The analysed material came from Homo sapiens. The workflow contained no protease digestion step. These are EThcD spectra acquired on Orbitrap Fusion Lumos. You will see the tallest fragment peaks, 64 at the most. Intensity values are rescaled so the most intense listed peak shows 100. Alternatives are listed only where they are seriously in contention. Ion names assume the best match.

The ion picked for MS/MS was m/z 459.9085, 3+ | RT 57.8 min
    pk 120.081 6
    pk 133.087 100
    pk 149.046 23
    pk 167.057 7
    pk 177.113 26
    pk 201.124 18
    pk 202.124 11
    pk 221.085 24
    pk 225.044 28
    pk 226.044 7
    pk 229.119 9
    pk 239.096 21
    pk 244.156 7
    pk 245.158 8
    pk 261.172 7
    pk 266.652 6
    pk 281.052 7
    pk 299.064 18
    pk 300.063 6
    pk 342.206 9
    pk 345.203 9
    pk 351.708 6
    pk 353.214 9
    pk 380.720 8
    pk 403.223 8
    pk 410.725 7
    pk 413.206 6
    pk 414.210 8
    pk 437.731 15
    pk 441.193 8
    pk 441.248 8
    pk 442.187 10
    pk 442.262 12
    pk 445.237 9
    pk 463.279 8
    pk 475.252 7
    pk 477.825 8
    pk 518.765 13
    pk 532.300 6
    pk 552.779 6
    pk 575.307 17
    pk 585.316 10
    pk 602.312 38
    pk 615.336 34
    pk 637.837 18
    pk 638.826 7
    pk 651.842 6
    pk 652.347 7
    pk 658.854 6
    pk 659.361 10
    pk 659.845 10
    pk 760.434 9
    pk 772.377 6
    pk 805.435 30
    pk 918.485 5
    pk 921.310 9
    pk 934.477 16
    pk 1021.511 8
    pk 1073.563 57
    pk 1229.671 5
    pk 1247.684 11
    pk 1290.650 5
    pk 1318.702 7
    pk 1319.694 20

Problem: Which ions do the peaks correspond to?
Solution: 1073.563 = c(9), 615.336 = c(10)(2+), 805.435 = z(6)+H, 201.124 = a(2), 575.307 = c(5), 934.477 = z(7)+H, 518.765 = y(8)(2+), 1247.684 = z(10)+H, 345.203 = z(5)(2+), 342.206 = b(3), 353.214 = y(5)(2+), 229.119 = b(2), 463.279 = z(3)+H, 1021.511 = z(8)+H, 475.252 = y(7)(2+), 410.725 = y(6)(2+), 120.081 = Imm-F, 772.377 = b(7), 1229.671 = c(10)

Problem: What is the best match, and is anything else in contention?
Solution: DLISEDVQRRF
Probability correct: 99%

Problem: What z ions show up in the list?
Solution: z5.